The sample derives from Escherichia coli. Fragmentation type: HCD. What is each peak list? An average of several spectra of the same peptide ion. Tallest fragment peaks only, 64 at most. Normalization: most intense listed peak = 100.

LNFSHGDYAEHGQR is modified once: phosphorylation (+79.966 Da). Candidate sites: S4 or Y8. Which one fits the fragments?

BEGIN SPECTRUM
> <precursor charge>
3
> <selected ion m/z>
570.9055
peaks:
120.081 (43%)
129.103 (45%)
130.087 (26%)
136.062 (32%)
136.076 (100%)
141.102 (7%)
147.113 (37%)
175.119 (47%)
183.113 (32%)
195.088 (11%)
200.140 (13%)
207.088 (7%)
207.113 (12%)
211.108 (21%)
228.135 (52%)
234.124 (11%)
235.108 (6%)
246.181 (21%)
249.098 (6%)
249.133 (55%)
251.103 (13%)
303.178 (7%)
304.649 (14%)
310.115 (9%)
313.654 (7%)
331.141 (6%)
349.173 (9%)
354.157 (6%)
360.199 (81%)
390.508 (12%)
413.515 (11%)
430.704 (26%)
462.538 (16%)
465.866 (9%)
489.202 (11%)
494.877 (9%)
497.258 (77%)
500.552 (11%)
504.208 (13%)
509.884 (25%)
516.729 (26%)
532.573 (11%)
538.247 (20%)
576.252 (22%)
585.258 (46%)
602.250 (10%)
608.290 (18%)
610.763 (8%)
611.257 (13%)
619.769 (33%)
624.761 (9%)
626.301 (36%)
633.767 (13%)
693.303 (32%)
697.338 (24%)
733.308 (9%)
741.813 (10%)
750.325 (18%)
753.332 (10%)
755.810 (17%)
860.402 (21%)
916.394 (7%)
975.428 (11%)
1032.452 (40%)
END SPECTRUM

The answer is S4, corresponding to LNFS[Phospho]HGDYAEHGQR. Putting the modification on S4 matches y(9)++ at 516.729, y(10)++ at 585.258 and y(9) at 1032.452; putting it on Y8 does not.

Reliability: very strong, 99%
Fragment matches: y(1) at 175.119 | y(2) at 303.178 | y(3) at 360.199 | y(4) at 497.258 | y(4)++ at 249.133 | y(5) at 626.301 | y(5)++ at 313.654 | y(6) at 697.338 | y(6)++ at 349.173 | y(7) at 860.402 | y(7)++ at 430.704 | y(8) at 975.428 | y(9) at 1032.452 | y(9)++ at 516.729 | y(10)++ at 585.258 | b(2) at 228.135 | y(5)-H2O at 608.290 | y(5)-H2O++ at 304.649 | y(10)-H2O++ at 576.252 | y(11)-H3PO4++ at 619.769 | y(12)-H3PO4++ at 693.303 | y(13)-H3PO4++ at 750.325 | b(2)-NH3 at 211.108 | b(7)-H3PO4 at 753.332 | b(8)-H3PO4 at 916.394 | a(2) at 200.140 | precursor-H3PO4+++ at 538.247 | internal-HG at 195.088 | internal-YA-CO at 207.113 | internal-YA at 235.108 | internal-HGD at 310.115 | immonium F at 120.081 | immonium Y at 136.076